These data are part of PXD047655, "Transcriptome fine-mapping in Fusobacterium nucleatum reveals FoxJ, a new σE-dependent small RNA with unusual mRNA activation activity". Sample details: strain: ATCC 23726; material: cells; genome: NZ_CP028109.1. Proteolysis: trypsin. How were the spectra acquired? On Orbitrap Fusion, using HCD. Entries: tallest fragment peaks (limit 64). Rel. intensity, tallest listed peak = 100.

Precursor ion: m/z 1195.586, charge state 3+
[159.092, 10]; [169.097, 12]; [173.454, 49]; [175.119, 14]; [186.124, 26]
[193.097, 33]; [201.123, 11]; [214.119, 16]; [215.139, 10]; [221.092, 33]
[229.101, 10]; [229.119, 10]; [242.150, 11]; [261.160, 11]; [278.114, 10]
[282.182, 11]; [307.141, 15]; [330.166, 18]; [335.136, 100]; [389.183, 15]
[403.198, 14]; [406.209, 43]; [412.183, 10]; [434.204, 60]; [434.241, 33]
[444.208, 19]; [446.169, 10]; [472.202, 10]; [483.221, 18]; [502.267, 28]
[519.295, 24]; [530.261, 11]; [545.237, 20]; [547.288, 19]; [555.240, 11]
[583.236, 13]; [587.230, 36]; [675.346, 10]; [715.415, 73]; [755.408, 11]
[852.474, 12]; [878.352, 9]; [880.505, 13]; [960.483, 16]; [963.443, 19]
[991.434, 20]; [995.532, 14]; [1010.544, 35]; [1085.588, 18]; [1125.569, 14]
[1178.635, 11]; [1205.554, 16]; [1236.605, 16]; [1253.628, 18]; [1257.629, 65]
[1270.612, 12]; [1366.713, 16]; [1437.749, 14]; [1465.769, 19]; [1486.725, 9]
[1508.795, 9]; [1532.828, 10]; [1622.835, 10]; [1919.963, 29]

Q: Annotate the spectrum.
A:
* 434.241 = y3
* 715.415 = y6
* 852.474 = y7
* 1010.544 = y9
* 1125.569 = y10
* 1253.628 = y11
* 1366.713 = y12
* 1437.749 = y13
* 1508.795 = y14
* 1622.835 = y15
* 1919.963 = y18
* 960.483 = y18^2
* 221.092 = b2
* 335.136 = b3
* 434.204 = b4
* 547.288 = b5
* 675.346 = b6
* 1236.605 = y11-NH3
* 530.261 = b5-NH3
* 193.097 = a2
* 307.141 = a3
* 406.209 = a4
* 519.295 = a5
* 169.097 = int. PA
* 186.124 = int. NV-CO
* 214.119 = int. NV
* 229.101 = int. PM
* 242.150 = int. LQ
* 278.114 = int. YN
* 282.182 = int. LPA
* 412.183 = int. PAEN
* 446.169 = int. GWDS
* 472.202 = int. PMGW
* 483.221 = int. PAENA
* 587.230 = int. PMGWD
* 159.092 = imm(W)

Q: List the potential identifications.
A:
1) GYNVLQPMGWDSFGLPAENAAIQN(+0.98)GTHPAIWTK [secure, 99%]

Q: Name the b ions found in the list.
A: b2, b3, b4, b5 and b6.

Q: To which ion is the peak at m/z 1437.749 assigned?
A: The ion y13 gives the peak at m/z 1437.749; it corresponds to the last 13 residues (AIQNGTHPAIWTK), charge 1+.

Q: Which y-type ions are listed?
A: y3, y6, y7, y9, y10, y11, y12, y13, y14, y15 and y18.

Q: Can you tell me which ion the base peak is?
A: m/z 335.136 is due to b3, that is, the first 3 residues (GYN), charge 1+.